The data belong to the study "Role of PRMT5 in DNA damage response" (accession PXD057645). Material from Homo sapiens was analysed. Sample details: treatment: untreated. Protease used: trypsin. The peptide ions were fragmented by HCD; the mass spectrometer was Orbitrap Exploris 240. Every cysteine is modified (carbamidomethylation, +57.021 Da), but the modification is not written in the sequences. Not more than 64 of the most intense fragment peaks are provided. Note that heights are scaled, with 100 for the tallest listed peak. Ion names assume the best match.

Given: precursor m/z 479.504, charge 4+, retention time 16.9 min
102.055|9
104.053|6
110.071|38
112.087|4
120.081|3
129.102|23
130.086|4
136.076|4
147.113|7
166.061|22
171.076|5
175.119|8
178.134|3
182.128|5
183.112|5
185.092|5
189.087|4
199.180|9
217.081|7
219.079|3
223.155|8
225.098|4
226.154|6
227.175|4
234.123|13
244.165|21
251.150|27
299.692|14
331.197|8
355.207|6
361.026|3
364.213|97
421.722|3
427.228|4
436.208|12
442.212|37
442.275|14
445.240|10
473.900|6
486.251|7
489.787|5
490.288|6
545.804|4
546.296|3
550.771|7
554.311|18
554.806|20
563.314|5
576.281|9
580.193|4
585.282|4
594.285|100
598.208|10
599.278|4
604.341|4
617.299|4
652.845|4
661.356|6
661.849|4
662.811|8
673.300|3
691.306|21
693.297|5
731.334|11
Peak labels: [(102.06, "Imm-E"), (104.05, "Imm-M"), (129.10, "y1-H2O"), (130.09, "y1-NH3"), (147.11, "y1"), (226.15, "y2-H2O"), (244.17, "y2"), (331.20, "y3"), (427.23, "y4-H2O"), (445.24, "y4"), (489.79, "b9-H2O^2"), (554.31, "b10-H2O^2"), (554.81, "b10-NH3^2"), (563.31, "b10^2"), (576.28, "y5"), (604.34, "b11-NH3^2"), (661.36, "b12-H2O^2"), (661.85, "b12-NH3^2"), (673.30, "y6-H2O"), (691.31, "y6")]
Proposed peptide: QVKKKAEPSEVDMNSPK, probability 90%
PTMs: none
Chemical formula: C81H139N23O28S
Calculated mass: 1913.9881 Da
Intensity explained: 26%
Bond coverage: 7 of 16
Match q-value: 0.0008
Protein match: Nucleolar RNA helicase 2 (DDX21, Q9NR30)
Position in protein: 57-73
Protein's organism: Homo sapiens
Residues the ladder does not order: Q1-E10